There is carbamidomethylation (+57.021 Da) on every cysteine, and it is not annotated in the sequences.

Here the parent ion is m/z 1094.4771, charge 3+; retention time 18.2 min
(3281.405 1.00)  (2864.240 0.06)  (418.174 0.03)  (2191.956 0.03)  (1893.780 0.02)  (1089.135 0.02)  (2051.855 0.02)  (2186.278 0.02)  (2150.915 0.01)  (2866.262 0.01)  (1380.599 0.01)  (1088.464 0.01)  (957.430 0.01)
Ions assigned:
1380.599 → y14
1893.780 → y19
2051.855 → y21
2150.915 → y22
2864.240 → y29
418.174 → b4
1088.464 → precursor-H2O+++
3281.405 → precursor
Shortlist:
#1 VCSAPCSGNVVVGTPNACAPCAGAGACSGGCKK - 0.60

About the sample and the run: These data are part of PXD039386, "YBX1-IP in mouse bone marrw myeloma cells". Taxon: Mus musculus. The sample: material: bone marrow myeloma cells; treatment: immunoprecipitation with anti-YBX1 antibody; extract: YBX1 immunoprecipitate, in-gel trypsin digest. Proteins were cut into peptides with trypsin. Spectra from Q Exactive HF, fragmentation method CID.